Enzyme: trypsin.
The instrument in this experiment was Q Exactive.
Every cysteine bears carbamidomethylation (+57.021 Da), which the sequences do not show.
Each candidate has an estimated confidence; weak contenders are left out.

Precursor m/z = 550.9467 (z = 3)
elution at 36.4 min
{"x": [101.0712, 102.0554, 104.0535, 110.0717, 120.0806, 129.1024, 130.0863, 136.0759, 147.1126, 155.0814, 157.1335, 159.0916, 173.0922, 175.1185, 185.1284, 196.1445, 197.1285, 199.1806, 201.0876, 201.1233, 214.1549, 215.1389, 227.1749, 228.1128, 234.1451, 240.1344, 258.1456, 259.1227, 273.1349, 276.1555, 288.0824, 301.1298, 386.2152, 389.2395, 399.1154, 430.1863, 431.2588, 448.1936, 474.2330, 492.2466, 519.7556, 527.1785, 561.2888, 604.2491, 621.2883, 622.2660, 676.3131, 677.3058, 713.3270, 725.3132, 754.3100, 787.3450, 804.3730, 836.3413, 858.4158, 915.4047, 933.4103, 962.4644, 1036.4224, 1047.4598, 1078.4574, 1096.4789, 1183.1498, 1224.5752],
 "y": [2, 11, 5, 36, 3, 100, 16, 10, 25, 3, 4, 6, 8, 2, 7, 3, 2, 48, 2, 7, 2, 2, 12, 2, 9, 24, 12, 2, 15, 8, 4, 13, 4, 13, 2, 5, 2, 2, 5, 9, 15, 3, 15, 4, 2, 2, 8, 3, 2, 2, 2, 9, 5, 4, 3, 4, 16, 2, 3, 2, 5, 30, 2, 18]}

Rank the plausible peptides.
* LLAEKYEQDGDLEK (confidence 99%)

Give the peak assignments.
147.1126 y1; 276.1555 y2; 389.2395 y3; 561.2888 y5; 676.3131 y6; 804.3730 y7; 933.4103 y8; 1096.4789 y9; 1224.5752 y10; 677.3058 y11++; 227.1749 b2; 129.1024 y1-H2O; 130.0863 y1-NH3; 258.1456 y2-H2O; 787.3450 y7-NH3; 915.4047 y8-H2O; 199.1806 a2; 157.1335 internal-LA-CO; 173.0922 internal-AE-CO; 185.1284 internal-LA; 201.0876 internal-AE; 288.0824 internal-DGD; 492.2466 internal-AEKY; 101.0712 Imm-Q; 102.0554 Imm-E; 136.0759 Imm-Y